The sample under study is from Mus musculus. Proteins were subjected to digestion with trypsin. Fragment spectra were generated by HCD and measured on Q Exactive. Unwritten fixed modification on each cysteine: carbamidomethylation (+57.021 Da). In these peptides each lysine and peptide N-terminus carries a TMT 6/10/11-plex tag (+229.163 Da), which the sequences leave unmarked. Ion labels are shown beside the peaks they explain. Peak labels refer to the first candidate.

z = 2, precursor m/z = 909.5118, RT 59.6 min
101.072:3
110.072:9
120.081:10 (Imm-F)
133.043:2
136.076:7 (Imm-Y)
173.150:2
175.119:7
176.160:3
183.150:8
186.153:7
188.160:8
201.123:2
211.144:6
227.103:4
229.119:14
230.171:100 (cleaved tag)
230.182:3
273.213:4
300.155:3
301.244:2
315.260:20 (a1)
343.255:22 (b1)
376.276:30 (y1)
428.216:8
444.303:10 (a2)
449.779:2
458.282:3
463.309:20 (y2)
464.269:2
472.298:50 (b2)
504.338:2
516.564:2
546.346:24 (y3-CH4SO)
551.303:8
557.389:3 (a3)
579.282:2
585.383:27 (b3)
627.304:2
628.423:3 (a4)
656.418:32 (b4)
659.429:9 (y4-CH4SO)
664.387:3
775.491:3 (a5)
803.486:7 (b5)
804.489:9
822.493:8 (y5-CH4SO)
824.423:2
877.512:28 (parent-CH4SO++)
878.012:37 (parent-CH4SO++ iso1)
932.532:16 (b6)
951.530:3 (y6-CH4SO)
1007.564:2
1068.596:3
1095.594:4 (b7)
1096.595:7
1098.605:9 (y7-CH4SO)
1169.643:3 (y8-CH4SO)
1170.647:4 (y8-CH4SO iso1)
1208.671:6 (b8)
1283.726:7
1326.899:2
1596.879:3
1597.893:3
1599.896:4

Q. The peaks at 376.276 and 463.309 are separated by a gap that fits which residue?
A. The gap comes to 87.033. The residue that fits is serine (S), residue mass 87.032.

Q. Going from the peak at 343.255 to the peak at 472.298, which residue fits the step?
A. Delta = 129.043; match: glutamate (E) (residue mass 129.043).

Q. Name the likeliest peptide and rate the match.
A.
1) LELAFEYLM(ox)SK 0.99

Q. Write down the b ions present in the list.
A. b1, b2, b3, b4, b5, b6, b7 and b8.

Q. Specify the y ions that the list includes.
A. y1 and y2.

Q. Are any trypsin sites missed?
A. Zero.

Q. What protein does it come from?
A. Sorting nexin-17 (Snx17, Q8BVL3), residues 346 to 356.